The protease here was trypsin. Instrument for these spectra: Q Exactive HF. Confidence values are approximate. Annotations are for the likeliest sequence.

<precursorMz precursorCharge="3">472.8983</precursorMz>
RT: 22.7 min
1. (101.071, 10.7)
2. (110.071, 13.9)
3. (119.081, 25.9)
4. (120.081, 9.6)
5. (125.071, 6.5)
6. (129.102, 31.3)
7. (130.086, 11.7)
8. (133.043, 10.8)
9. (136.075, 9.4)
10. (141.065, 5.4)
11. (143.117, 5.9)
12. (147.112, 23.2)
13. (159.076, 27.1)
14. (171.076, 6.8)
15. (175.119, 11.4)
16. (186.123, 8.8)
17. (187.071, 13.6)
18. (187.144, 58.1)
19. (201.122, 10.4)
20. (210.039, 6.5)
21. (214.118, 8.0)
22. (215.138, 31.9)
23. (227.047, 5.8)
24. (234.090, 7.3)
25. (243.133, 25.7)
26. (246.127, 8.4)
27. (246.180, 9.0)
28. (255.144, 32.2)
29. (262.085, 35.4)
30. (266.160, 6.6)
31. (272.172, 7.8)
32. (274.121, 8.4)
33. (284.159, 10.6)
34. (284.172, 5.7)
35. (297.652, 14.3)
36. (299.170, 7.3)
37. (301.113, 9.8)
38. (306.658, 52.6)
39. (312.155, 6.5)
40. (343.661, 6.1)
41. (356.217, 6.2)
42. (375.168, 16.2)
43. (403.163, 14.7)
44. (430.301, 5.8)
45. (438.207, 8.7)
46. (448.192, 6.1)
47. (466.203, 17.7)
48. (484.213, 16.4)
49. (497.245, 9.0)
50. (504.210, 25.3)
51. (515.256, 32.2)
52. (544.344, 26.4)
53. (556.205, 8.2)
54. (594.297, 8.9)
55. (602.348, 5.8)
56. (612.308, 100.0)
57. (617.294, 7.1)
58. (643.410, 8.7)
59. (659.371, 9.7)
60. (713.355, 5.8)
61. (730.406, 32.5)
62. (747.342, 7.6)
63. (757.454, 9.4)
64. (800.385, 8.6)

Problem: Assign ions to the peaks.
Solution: 147.11 y1 +K, 284.17 y2 +H, 515.26 y5 +GSS, 612.31 y6 +P, 306.66 y6²⁺, 713.36 y7 +T, 800.39 y8 +S, 262.09 b2 +TC[Carbamidomethyl], 375.17 b3 +L, 504.21 b4 +E, 617.29 b5 +L, 129.10 y1-H2O, 130.09 y1-NH3, 266.16 y2-H2O, 497.25 y5-H2O, 594.30 y6-H2O, 297.65 y6-H2O²⁺, 234.09 a2, 356.22 internal-LEL, 403.16 internal-C[Carbamidomethyl]LE, 466.20 internal-PGSSH, 110.07 imm. H, 133.04 imm. C(cam)

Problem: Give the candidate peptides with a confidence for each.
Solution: TC[Carbamidomethyl]LELSTPGSSHK, probability 0.99